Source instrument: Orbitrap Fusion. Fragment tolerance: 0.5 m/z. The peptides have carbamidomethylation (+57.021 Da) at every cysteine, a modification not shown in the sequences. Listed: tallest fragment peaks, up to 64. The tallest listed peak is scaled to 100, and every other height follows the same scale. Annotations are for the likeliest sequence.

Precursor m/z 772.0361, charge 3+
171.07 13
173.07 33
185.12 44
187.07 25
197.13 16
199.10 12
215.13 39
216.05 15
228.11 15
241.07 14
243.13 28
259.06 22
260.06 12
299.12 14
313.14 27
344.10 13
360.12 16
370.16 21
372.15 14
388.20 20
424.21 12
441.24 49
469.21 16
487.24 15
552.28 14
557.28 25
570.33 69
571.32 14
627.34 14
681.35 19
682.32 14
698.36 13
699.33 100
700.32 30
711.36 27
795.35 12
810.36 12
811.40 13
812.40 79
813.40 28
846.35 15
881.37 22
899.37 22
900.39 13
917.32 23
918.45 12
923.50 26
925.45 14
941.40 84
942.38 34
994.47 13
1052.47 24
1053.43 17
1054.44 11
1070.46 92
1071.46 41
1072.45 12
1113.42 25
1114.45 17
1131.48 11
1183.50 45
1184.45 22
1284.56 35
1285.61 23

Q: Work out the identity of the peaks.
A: b(2)+ at 173.07, y(1)+ at 185.12, b(4)-H2O+ at 299.12, y(2)+ at 313.14, a(5)+ at 360.12, b(5)-H2O+ at 370.16, b(5)+ at 388.20, y(3)-NH3+ at 424.21, y(3)+ at 441.24, b(6)-H2O+ at 469.21, b(6)+ at 487.24, y(4)-H2O+ at 552.28, b(12)-H2O++ at 557.28, y(4)+ at 570.33, y(4)+ M+1 at 571.32, y(5)+ at 699.33, y(5)+ M+1 at 700.32, y(6)-NH3+ at 795.35, y(6)+ at 812.40, y(6)+ M+1 at 813.40, b(9)+ at 846.35, b(10)-H2O+ at 899.37, b(10)-H2O+ M+1 at 900.39, b(10)+ at 917.32, b(10)+ M+1 at 918.45, y(7)+ at 941.40, y(7)+ M+1 at 942.38, y(8)-H2O+ at 1052.47, y(8)+ at 1070.46, b(12)+ at 1131.48, y(9)+ at 1183.50, y(9)+ M+1 at 1184.45, y(10)+ at 1284.56, y(10)+ M+1 at 1285.61

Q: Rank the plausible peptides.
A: TASGAVDEDALTLEELEEQQR[Label:13C(6)15N(4)]
Assignment confidence: 99%
Lower-ranked matches: none in contention

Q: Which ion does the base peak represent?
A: Ion y(5)+ is the peak at m/z 699.33: the last 5 residues (EEQQR), charge 1+.

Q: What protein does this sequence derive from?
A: Zinc finger CCHC domain-containing protein 8 (ZCCHC8, Q6NZY4), residues 505 to 525.

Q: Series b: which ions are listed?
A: b2, b5, b6, b9, b10 and b12.